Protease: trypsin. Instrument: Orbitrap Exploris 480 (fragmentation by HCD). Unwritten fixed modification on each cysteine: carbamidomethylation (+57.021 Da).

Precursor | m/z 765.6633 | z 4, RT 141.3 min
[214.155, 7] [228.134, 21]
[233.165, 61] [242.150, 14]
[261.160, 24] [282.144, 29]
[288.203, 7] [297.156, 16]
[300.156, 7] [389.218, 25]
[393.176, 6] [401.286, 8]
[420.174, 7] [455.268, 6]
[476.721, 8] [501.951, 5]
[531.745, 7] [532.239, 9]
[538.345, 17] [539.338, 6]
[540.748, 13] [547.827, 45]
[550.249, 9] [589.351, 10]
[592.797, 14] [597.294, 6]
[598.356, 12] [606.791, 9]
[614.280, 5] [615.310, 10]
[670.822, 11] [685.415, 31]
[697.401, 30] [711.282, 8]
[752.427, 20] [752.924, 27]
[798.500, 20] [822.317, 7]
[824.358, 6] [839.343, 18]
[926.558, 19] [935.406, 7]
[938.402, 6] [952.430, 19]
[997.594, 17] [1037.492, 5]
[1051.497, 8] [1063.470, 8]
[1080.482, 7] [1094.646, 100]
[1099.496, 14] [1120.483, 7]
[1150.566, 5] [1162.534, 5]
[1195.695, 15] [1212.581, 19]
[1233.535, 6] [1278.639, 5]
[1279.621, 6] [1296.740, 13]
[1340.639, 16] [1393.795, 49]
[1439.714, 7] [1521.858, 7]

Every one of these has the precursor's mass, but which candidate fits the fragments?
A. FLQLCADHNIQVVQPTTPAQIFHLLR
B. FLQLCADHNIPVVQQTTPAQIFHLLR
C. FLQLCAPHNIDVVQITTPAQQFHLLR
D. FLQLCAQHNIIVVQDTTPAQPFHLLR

Candidate A. b and y ion matches: 24 for A, 18 for B, 6 for C and 6 for D.

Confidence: 99%
Interpreted peaks: 1094.646: y9 | 233.165: a2 | 1393.795: y12 | 547.827: y9(2+) | 685.415: y5 | 697.401: y12(2+) | 282.144: int. PTT-18 | 752.924: y13-17(2+) | 389.218: b3 | 261.160: b2 | 228.134: int. NI | 752.427: y13-18(2+) | 798.500: y6 | 1212.581: b10 | 926.558: y7 | 997.594: y8 | 538.345: y4 | 1340.639: b11 | 297.156: int. PAQ | 1195.695: y10 | 1099.496: b9 | 242.150: int. LQ | 1296.740: y11 | 598.356: y10(2+) | 670.822: b11(2+) | 589.351: y10-18(2+) | 606.791: b10(2+) | 550.249: b9(2+) | 401.286: y3 | 1521.858: y13 | 300.156: int. PTT | 1439.714: b12 | 288.203: y2 | 214.155: int. LQ-28 | 455.268: y7-17(2+)